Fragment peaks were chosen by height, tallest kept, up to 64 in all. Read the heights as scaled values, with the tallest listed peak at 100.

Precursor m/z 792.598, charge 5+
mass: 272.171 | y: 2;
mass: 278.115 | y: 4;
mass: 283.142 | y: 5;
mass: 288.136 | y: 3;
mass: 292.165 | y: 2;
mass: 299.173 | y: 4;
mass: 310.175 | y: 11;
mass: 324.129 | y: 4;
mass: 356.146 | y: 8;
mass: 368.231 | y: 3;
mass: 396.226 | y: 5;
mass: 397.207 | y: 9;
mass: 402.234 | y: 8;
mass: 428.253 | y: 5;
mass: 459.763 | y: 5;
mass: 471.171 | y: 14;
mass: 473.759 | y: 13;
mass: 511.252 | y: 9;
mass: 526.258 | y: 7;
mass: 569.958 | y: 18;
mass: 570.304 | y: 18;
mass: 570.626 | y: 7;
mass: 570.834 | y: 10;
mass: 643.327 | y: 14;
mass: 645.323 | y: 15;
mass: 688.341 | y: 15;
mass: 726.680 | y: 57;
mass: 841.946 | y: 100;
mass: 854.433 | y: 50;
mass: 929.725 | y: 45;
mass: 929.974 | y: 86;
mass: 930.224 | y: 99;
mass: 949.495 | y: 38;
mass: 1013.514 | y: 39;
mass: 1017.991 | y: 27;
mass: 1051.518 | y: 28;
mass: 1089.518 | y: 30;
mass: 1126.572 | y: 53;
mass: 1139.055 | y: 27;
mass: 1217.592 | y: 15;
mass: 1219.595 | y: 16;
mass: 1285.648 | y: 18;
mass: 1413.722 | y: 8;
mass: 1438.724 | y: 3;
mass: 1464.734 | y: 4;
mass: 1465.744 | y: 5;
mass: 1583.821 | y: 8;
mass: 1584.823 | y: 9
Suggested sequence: KDPQGLGLHFYKHGEPEEDVVGLQTFQERLNSYK
Confidence in the match: high, 90%
Formula: C178H268N48O55; Share of listed intensity explained: 58%; Backbone bonds with an ion: 14 of 33; Neutral mass: 3957.954 Da
Ions assigned:
283.142 → internal-PQG
292.165 → y2-18
299.173 → internal-QGL
310.175 → y2
324.129 → internal-HGE
356.146 → internal-EPE
396.226 → b8-18^2
397.207 → y3
471.171 → internal-PEED
473.759 → b9^2
511.252 → y4
526.258 → b5
569.958 → b15^3
643.327 → y10^2
645.323 → b17^3
688.341 → b18^3
726.680 → b19^3
841.946 → y14^2
854.433 → b15^2
1013.514 → y17^2
1089.518 → b19^2
1126.572 → y19^2
1139.055 → b20^2
1219.595 → y21^2
1285.648 → y10
1413.722 → y11
1583.821 → y13
1584.823 → y13 13C

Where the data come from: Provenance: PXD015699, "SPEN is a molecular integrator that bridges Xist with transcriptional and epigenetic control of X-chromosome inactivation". The sample under study is from Mus musculus. Conditions of this sample: material: nuclear extract; extract: GFP-trap immunoprecipitate. Protease: trypsin. Spectra were acquired by HCD fragmentation; the instrument was Q Exactive HF-X.